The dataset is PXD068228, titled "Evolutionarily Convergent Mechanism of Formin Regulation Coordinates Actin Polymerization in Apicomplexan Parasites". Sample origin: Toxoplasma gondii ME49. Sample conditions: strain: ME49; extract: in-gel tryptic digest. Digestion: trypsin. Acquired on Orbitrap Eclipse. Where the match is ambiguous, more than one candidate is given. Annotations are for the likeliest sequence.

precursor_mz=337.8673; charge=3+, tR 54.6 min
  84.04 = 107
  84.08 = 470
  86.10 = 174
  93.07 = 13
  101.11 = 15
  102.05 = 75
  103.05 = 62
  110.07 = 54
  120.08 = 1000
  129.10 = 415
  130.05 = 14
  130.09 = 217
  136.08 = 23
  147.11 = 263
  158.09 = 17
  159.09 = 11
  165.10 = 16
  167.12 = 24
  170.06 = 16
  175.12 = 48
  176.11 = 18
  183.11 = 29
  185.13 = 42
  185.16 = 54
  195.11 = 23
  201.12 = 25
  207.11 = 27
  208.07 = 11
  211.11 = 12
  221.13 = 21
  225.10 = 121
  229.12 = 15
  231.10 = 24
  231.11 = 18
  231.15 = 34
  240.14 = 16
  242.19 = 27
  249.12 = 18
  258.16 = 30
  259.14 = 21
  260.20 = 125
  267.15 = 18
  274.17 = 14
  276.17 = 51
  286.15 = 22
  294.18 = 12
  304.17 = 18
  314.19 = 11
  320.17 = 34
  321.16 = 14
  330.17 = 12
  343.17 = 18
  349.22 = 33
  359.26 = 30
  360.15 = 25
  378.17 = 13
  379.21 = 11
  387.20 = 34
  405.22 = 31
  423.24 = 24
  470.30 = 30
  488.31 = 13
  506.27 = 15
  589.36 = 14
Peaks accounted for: y(1) +K = 147.11 | y(2) +L = 260.20 | y(3) +V = 359.26 | y(4) +E = 488.31 | y(5) +T = 589.36 | b(2) +FK = 276.17 | b(3) +F = 423.24 | y(1)-18 = 129.10 | y(1)-17 = 130.09 | y(2)-18 = 242.19 | y(4)-18 = 470.30 | b(2)-18 = 258.16 | b(2)-17 = 259.14 | EV-28 internal = 201.12 | EV-18 internal = 211.11 | FT-28 internal = 221.13 | EV internal = 229.12 | TE internal = 231.10 | FT-18 internal = 231.11 | FT internal = 249.12 | TEV internal = 330.17 | FTE-18 internal = 360.15 | FTE internal = 378.17 | E-18 immonium = 84.04 | K-17 immonium = 84.08 | L/I immonium = 86.10 | K immonium = 101.11 | E immonium = 102.05 | F immonium = 120.08
Call: FKFTEVLK
Probability correct: 99%
Formula: C50H78N10O12
Calculated mass: 1010.5801 Da
Mass error: +0.0 ppm
Bonds covered: 6 of 7
From protein: Transmembrane protein (TGME49_312150, A0A125YW17)
Protein positions: 414-421
Species: Toxoplasma gondii
Observed mass: 1010.580 Da